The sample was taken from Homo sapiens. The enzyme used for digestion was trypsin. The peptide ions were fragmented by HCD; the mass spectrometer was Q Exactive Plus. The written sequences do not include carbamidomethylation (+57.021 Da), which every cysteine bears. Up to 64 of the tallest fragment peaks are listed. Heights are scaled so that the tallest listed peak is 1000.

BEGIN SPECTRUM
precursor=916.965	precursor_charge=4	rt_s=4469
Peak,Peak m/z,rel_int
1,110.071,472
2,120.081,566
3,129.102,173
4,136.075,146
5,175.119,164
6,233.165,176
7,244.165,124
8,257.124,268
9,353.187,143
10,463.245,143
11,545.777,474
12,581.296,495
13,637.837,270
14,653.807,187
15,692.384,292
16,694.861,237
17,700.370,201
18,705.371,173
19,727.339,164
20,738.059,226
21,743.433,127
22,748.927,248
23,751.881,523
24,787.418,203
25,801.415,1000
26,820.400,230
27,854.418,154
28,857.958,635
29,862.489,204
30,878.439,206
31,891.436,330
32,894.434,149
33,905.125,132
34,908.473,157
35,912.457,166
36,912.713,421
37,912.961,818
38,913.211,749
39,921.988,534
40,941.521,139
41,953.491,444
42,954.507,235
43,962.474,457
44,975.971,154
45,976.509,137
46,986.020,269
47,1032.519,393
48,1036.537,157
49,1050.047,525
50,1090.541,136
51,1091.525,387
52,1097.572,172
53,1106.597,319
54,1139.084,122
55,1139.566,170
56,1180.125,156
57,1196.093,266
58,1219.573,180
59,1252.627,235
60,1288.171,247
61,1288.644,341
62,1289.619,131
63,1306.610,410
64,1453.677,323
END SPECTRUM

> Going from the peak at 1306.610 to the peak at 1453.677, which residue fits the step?
The step is 147.067; phenylalanine (F) has residue mass 147.068 and matches it.

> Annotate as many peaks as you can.
175.119: y1 +R
463.245: y3 +CK
705.371: y5 +EI
353.187: y5^2
820.400: y6 +D
891.436: y7 +A
962.474: y8 +A
1091.525: y9 +E
1219.573: y10 +Q
1306.610: y11 +S
653.807: y11^2
1453.677: y12 +F
727.339: y12^2
975.971: y16^2
1032.519: y17^2 +L
1196.093: y20^2 +NNV
1252.627: y21^2 +L
854.418: b7
953.491: b8 +V
1090.541: b9 +H
545.777: b9^2
581.296: b10^2 +A
637.837: b11^2 +L
694.861: b12^2 +N
751.881: b13^2 +N
801.415: b14^2 +V
857.958: b15^2 +L
921.988: b16^2 +Q
986.020: b17^2 +Q
1050.047: b18^2 +Q
700.370: b18^3
1106.597: b19^2 +L
738.059: b19^3
1180.125: b20^2 +F
1097.572: b19-18^2
912.457: parent-18^4
912.713: parent-17^4
257.124: int(QQ)
110.071: imm(H)
120.081: imm(F)
912.961: parent-17^4 M+1
913.211: parent-17^4 M+2

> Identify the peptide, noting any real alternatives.
[Gln->pyro-Glu]-QRLELCAVHALNNVLQQQLFSQEAADEICKR - secure, 99%

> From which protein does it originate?
Josephin-2 (JOSD2, Q8TAC2), residues 19 to 49.